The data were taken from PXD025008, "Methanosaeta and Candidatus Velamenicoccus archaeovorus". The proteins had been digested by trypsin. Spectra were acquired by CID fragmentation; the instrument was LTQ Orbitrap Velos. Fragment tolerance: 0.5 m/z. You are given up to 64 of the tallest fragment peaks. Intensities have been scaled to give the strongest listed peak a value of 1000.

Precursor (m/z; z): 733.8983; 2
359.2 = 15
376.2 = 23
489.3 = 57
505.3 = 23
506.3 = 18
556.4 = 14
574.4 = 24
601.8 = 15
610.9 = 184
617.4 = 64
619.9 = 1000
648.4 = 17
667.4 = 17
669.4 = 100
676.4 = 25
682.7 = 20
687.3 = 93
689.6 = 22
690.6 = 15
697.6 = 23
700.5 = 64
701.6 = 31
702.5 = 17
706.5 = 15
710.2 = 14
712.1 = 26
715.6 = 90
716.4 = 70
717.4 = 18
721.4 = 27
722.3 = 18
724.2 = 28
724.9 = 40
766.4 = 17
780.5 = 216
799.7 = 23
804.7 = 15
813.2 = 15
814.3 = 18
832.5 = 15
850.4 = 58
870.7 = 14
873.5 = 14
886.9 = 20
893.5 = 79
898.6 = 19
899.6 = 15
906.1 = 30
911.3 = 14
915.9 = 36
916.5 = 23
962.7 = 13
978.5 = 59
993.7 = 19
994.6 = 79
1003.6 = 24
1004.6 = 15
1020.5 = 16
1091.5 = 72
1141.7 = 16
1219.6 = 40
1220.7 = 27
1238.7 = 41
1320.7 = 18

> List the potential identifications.
DLPFTLYQIQTK
Conf.: near certain

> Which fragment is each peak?
y3 at 376.2 | y4 at 489.3 | b5 at 574.4 | y10-18^2+ at 610.9 | y5 at 617.4 | y10^2+ at 619.9 | b6-18 at 669.4 | y11^2+ at 676.4 | b6 at 687.3 | p-18^2+ at 724.9 | y6 at 780.5 | b7 at 850.4 | y7 at 893.5 | b8 at 978.5 | y8 at 994.6 | b9 at 1091.5 | b10 at 1219.6 | y10 at 1238.7 | b11 at 1320.7

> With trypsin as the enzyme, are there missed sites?
No.